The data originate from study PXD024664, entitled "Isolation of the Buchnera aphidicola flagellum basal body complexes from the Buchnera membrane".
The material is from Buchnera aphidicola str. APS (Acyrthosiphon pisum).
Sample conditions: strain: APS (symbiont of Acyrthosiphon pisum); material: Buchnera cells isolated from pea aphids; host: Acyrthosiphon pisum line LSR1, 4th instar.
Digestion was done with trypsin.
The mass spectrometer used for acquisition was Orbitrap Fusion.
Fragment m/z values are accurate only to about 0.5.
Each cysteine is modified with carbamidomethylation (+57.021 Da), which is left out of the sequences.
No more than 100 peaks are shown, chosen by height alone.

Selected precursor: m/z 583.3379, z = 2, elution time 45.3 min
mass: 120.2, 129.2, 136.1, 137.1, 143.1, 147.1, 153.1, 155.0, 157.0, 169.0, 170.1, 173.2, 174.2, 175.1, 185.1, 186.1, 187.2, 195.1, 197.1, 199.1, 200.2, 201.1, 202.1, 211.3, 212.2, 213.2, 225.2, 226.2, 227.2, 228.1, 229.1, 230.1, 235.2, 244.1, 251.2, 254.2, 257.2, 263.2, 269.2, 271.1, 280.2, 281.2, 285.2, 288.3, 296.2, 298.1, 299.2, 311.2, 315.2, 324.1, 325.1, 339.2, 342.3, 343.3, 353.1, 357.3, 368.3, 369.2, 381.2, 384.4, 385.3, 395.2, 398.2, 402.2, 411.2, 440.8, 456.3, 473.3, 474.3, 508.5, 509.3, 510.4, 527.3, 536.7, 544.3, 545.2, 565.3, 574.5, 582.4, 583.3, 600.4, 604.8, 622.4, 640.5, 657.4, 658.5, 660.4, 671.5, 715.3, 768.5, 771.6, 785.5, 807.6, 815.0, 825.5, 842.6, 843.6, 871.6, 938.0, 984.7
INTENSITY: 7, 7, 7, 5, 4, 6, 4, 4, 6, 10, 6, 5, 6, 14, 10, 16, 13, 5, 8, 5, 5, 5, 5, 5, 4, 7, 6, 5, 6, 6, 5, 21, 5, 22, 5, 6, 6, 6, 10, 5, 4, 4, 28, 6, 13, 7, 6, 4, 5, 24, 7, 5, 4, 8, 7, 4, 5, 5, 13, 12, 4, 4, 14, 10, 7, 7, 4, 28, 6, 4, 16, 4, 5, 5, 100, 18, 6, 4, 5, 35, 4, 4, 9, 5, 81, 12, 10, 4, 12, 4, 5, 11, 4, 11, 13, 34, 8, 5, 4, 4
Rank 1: (pyro)-QLVGQIAANLR
Probability: 99%
Modifications: cyclisation to pyroglutamate on the N-terminus | Formula: C51H88N16O15 | Calculated monoisotopic mass: 1164.6615 Da | Precursor mass error: -0.2 ppm | Intensity explained: 46% | Cleavages seen: 9 of 10 | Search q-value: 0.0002 | Protein: Large ribosomal subunit protein uL6 (rplF, P57576) | Protein positions: 140-150
Peak assignments: y1 at 175.1 | y2 at 288.3 | y3 at 402.2 | y4 at 473.3 | y5 at 544.3 | y6 at 657.4 | y7 at 785.5 | y8 at 842.6 | b2 at 225.2 | b3 at 324.1 | b4 at 381.2 | b5 at 509.3 | b6 at 622.4 | y3-H2O at 384.4 | y4-NH3 at 456.3 | y5-NH3 at 527.3 | y8-NH3 at 825.5 | a2 at 197.1 | a3 at 296.2 | y4 M+1 at 474.3 | b5 M+1 at 510.4 | y5 M+1 at 545.2 | y6 M+1 at 658.5 | y8 M+1 at 843.6